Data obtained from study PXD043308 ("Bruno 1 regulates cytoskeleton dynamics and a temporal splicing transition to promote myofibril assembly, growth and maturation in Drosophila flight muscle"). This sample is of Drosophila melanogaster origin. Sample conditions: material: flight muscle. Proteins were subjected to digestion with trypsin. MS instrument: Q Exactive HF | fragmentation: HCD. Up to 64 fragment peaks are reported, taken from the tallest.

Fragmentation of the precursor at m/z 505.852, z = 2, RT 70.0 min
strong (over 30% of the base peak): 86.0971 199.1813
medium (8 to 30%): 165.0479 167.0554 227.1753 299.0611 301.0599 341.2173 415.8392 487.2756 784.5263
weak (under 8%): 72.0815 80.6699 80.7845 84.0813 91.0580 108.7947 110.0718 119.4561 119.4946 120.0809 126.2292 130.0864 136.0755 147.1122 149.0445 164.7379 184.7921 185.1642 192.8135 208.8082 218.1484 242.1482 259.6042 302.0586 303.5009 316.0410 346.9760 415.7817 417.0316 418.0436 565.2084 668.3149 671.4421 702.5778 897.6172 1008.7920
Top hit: ILLVQLLAK
Match confidence: near certain, 99%
Molecular formula: C49H91N11O11 | Calculated monoisotopic mass: 1009.6900 Da | Bond coverage: 5 of 8 | Protein: GH11294p (SmydA-1, Q7K561) | Protein positions: 395-403 | Protein's organism: Drosophila melanogaster | Neutral mass: 1009.689 Da
Identified fragments:
72.0815 imm V
84.0813 imm K-NH3
86.0971 imm L/I
130.0864 y(1)-NH3
147.1122 y(1)
199.1813 a(2)
218.1484 y(2)
227.1753 b(2)
242.1482 internal-QL
341.2173 internal-LVQ
671.4421 y(6)
784.5263 y(7)
897.6172 y(8)